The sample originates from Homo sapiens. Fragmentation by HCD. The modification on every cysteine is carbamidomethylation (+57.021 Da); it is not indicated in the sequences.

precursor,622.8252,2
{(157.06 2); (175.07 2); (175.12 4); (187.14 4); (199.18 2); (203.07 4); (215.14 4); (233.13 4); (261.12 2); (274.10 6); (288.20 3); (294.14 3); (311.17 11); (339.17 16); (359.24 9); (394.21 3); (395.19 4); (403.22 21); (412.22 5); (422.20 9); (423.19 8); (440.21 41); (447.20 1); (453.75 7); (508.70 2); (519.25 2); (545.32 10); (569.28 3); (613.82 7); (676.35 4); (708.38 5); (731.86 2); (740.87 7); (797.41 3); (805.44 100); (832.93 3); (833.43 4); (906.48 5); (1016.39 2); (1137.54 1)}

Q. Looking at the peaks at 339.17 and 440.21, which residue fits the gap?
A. The spacing of 101.04 matches threonine (T), whose residue mass is 101.05.

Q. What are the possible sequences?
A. [-17.0265]-QNLTPYWALR
Conf.: 0.99

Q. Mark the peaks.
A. 175.12 y1, 187.14 int. LT-CO, 215.14 int. LT, 233.13 int. PY-CO, 261.12 int. PY, 288.20 y2, 311.17 a3, 339.17 b3, 359.24 y3, 403.22 y6²⁺, 412.22 a4, 422.20 b4-H2O, 423.19 b4-NH3, 440.21 b4, 447.20 int. PYW, 453.75 y7²⁺, 519.25 b5-H2O, 545.32 y4, 613.82 parent-H2O²⁺, 708.38 y5, 805.44 y6, 906.48 y7

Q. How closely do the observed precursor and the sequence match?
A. We calculate m/z 622.8248, so the error is +0.7 ppm.

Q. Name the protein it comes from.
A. Protein FAM234B (FAM234B, A2RU67), residues 414 to 423.

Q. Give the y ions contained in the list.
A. y1, y2, y3, y4, y5, y6 and y7.